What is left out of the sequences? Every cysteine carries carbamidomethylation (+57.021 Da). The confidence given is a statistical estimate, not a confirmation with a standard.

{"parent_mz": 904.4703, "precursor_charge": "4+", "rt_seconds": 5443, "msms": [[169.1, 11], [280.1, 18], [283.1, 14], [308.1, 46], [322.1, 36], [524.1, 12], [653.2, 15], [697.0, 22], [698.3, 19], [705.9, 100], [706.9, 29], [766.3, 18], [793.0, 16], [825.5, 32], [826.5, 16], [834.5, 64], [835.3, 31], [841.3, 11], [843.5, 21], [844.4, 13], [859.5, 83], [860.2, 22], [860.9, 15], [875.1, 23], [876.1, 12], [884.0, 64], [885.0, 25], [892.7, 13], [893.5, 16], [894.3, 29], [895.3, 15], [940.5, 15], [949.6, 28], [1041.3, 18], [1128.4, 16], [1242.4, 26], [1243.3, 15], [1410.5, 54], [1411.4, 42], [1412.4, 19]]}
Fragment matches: y2 +FR at 322.1, y4 +SD at 524.1, y5 +E at 653.2, y6 +L at 766.3, y7 +Q at 894.3, y8 +F at 1041.3, y9 +S at 1128.4, y10 +N at 1242.4, y12 +PA at 1410.5, y12^2 at 705.9, y15^2 +PPI at 859.5, b7 at 841.3, b14^2 at 793.0, b15^2 +T at 843.5, b16^2 +V at 892.7, b17^2 +L at 949.6, b16-18^2 at 884.0, b17-18^2 at 940.5, y7 isotope at 895.3, y10 isotope at 1243.3, y12 isotope at 1411.4
Peptide: MPIEIEQKPAQFATTVLPPIPANSFQLESDFR
Estimated confidence: 90%
Mods: none | Molecular formula: C165H256N40O49S | Theoretical neutral mass: 3613.8491 Da | Precursor error: +0.8 ppm | Matched intensity: 59% | Cleavages seen: 14 of 31 | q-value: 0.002 | Observed mass: 3613.852 Da

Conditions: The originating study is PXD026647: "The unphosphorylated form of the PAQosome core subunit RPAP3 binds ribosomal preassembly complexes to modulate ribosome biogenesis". Material from Homo sapiens was analysed. Sample conditions: strain: HEK293T; material: cells; extract: anti-FLAG affinity purification. Proteolysis: trypsin. The measurements were made on Orbitrap Fusion. Fragment tolerance: 0.5 m/z.